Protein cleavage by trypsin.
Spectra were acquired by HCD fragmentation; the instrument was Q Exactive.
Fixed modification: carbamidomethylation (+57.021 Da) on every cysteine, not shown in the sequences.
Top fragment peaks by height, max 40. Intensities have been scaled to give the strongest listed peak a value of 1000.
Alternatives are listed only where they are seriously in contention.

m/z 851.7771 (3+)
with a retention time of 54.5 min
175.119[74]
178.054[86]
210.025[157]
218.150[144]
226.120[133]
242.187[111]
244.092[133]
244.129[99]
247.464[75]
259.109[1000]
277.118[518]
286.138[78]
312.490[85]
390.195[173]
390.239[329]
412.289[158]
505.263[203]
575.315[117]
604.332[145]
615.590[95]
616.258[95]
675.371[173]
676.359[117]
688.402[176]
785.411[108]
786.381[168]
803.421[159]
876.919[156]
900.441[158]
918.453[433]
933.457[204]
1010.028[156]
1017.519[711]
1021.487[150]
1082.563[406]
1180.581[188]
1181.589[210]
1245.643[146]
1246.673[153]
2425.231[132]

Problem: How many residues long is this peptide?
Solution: A total of 24 residues.

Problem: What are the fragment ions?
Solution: y2+ +AK 218.150; y4+ +TA 390.239; y5+ +D 505.263; y6+ +V 604.332; y7+ +A 675.371; y8+ +Q 803.421; y9+ +D 918.453; y10+ +V 1017.519; y11+ +Y 1180.581; y17++ 876.919; y18++ +L 933.457; b2+ +[Acetyl]-SF 277.118; b3+ +L 390.195; b5+ +KG 575.315; b6+ +I 688.402; b12+ 1245.643; b20++ 1082.563; y5-H2O++ 244.129; y8-H2O+ 785.411; y9-H2O+ 900.441; b2-H2O+ 259.109; LK internal 242.187; DQ internal 244.092; AVD internal 286.138; LKGI internal 412.289; y11+ M+1 1181.589

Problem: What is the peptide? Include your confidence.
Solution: [Acetyl]-SFLKGILGNSADKYVDQAVDTAAK
Posterior probability: 0.99
Alternatives: nothing close

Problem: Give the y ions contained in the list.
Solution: y2, y4, y5, y6, y7, y8, y9, y10, y11, y17 and y18.

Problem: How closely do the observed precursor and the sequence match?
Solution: Taking 851.7780 as the calculated m/z, the error equals -1.1 ppm.

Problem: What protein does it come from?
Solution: Uncharacterized protein (LOC106576710, A0A1S3N213), residues 2 to 25.